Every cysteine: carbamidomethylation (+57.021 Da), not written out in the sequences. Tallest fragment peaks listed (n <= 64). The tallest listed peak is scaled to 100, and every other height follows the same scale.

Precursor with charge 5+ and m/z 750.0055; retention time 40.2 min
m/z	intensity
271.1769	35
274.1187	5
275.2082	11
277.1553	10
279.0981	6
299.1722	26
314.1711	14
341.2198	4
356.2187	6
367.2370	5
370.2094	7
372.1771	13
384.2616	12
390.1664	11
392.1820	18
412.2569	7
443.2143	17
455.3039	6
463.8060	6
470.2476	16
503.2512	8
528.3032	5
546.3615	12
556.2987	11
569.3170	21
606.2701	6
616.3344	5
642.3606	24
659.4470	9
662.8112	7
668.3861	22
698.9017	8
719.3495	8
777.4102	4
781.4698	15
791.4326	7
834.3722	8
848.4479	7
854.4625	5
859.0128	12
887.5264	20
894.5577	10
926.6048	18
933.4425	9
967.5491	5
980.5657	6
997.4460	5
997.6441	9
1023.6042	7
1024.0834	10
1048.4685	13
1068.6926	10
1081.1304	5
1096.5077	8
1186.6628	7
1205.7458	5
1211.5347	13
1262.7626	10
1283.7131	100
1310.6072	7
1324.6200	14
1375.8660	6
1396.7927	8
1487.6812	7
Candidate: LYDVDGNRYLDYVLSWGPMILGHAAPAVISAIKK
Match confidence: 0.99
Not ruled out: none close
Modifications: none
Elemental formula: C174H269N43O47S
Theoretical neutral mass: 3744.9702 Da
Error: +5.6 ppm
Explained intensity: 27%
Bonds covered: 17 of 33
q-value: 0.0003
From protein: Glutamate-1-semialdehyde 2,1-aminomutase (hemL, A0A0K2GJ57)
Fragment annotation:
271.1769	35	unknown
274.1187	5	unknown
275.2082	11	y2
277.1553	10	b2
279.0981	6	unknown
299.1722	26	unknown
314.1711	14	unknown
341.2198	4	unknown
356.2187	6	unknown
367.2370	5	unknown
370.2094	7	unknown
372.1771	13	unknown
384.2616	12	unknown
390.1664	11	unknown
392.1820	18	b3
412.2569	7	unknown
443.2143	17	unknown
455.3039	6	unknown
463.8060	6	y9++
470.2476	16	unknown
503.2512	8	unknown
528.3032	5	unknown
546.3615	12	y5
556.2987	11	unknown
569.3170	21	unknown
606.2701	6	unknown
616.3344	5	unknown
642.3606	24	unknown
659.4470	9	y6
662.8112	7	b11++
668.3861	22	unknown
698.9017	8	unknown
719.3495	8	unknown
777.4102	4	unknown
781.4698	15	unknown
791.4326	7	unknown
834.3722	8	unknown
848.4479	7	unknown
854.4625	5	unknown
859.0128	12	y17++
887.5264	20	y18++
894.5577	10	unknown
926.6048	18	y9
933.4425	9	b8
967.5491	5	unknown
980.5657	6	y19++
997.4460	5	unknown
997.6441	9	y10
1023.6042	7	unknown
1024.0834	10	y20++
1048.4685	13	unknown
1068.6926	10	unknown
1081.1304	5	unknown
1096.5077	8	b9
1186.6628	7	unknown
1205.7458	5	y12
1211.5347	13	unknown
1262.7626	10	y13
1283.7131	100	unknown
1310.6072	7	unknown
1324.6200	14	b11
1375.8660	6	unknown
1396.7927	8	unknown
1487.6812	7	b12

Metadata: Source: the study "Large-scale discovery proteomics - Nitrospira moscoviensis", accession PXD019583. Source organism: Nitrospira moscoviensis. Sample details: strain: M-1; genome: NZ_CP011801.1; material: cells; medium: NOB mineral salts medium with nitrite; setting: membrane bioreactor, steady state; extract: membrane protein fraction (DDM solubilised). Protein cleavage by trypsin. Source instrument: Q Exactive.